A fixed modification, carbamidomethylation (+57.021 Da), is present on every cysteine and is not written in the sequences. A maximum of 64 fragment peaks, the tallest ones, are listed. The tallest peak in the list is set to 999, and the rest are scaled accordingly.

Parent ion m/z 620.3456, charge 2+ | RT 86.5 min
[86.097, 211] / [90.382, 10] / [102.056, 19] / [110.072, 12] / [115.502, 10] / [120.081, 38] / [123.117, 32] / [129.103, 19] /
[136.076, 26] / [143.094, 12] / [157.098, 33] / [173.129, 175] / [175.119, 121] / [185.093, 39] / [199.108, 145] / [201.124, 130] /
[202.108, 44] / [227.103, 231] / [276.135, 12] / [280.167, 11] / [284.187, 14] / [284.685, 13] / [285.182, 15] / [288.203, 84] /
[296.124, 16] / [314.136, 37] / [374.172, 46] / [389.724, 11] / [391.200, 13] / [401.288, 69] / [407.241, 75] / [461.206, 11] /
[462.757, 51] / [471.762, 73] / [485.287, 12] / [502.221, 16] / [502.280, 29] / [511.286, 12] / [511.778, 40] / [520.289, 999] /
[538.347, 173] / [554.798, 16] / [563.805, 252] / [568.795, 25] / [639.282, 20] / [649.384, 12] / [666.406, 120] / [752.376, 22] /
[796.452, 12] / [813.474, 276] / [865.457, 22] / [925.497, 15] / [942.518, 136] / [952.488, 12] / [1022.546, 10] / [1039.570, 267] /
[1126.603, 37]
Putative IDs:
#1 ISPEFQHILR 0.99
Calculated monoisotopic mass: 1238.6772 Da | Precursor error: -0.4 ppm | Explained intensity: 92% | Cleavages seen: 9 of 9 | Protein match: 40S ribosomal protein S18 (Esi_0174_0006, D8LGL2) | Protein's organism: Ectocarpus siliculosus | Measured neutral mass: 1238.677 Da | Cleavage: one end was not made by the enzyme
Peaks accounted for: {"y1+": 175.12, "y2+": 288.20, "y3+": 401.29, "y4+": 538.35, "y5+": 666.41, "y6+": 813.47, "y6++": 407.24, "y7+": 942.52, "y7++": 471.76, "y8+": 1039.57, "y8++": 520.29, "y9+": 1126.60, "y9++": 563.81, "b2+": 201.12, "b8+": 952.49, "y5-NH3+": 649.38, "y6-NH3+": 796.45, "y7-NH3+": 925.50, "y7-H2O++": 462.76, "y8-NH3+": 1022.55, "y8-H2O++": 511.29, "y8-NH3++": 511.78, "y9-H2O++": 554.80, "b3-H2O+": 280.17, "a2+": 173.13, "internal SP-CO": 157.10, "internal SP": 185.09, "internal PE-CO": 199.11, "internal PE": 227.10, "internal FQ": 276.14, "internal SPE-H2O": 296.12, "internal SPE": 314.14, "internal PEF": 374.17, "internal SPEF": 461.21, "internal PEFQHI": 752.38, "immonium L/I": 86.10, "immonium E": 102.06, "immonium H": 110.07, "immonium F": 120.08}

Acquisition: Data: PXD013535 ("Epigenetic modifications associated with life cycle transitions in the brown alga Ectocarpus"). This one is from Ectocarpus siliculosus. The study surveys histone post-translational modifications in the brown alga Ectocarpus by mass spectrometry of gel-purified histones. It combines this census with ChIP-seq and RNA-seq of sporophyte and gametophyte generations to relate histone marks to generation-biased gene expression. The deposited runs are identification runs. Recorded for this sample: strain: Ec32; material: histones from isolated nuclei; extract: acid-extracted histones, SDS-PAGE gel band, protease digest. Proteins were proteolysed with trypsin. Instrument and fragmentation method: Q Exactive HF-X, HCD.